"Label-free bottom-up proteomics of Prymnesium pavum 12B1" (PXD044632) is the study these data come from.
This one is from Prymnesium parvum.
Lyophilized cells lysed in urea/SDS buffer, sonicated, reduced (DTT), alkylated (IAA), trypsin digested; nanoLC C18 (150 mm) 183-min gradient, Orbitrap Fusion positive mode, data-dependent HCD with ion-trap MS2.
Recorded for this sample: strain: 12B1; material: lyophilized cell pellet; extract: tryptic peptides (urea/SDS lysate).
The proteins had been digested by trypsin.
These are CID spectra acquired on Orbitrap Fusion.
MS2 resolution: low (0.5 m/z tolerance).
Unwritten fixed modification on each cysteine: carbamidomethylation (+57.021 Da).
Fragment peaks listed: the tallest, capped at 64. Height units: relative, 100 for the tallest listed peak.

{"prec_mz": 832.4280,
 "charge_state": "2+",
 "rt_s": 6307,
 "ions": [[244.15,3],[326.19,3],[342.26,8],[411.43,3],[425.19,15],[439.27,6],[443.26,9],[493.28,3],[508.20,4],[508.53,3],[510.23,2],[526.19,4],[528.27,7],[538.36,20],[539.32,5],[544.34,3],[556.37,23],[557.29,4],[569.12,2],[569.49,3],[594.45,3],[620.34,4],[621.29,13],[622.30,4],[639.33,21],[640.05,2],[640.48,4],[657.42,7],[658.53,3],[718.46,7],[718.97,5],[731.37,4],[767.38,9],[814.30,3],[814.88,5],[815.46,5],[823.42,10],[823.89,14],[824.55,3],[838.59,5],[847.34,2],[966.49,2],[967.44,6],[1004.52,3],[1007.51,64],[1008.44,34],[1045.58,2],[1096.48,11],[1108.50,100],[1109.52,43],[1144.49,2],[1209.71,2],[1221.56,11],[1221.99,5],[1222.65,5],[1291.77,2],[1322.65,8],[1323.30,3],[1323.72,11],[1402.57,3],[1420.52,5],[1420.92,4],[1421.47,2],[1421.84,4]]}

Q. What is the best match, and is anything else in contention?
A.
- VELTITPDFQFEPK: 0.99

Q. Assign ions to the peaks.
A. 244.15: y2, 1007.51: y8, 1108.50: y9, 1221.56: y10, 1322.65: y11, 718.46: y12++, 342.26: b3, 443.26: b4, 556.37: b5, 657.42: b6, 1144.49: b10, 1291.77: b11, 425.19: b4-H2O, 538.36: b5-H2O, 639.33: b6-H2O, 528.27: a5, 823.42: parent-H2O++, 557.29: b5 isotope, 658.53: b6 isotope, 1008.44: y8 isotope, 1109.52: y9 isotope

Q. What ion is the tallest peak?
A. m/z 1108.50, ion y9, the last 9 residues (TPDFQFEPK), charge 1+.

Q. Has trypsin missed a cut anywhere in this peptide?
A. None were missed.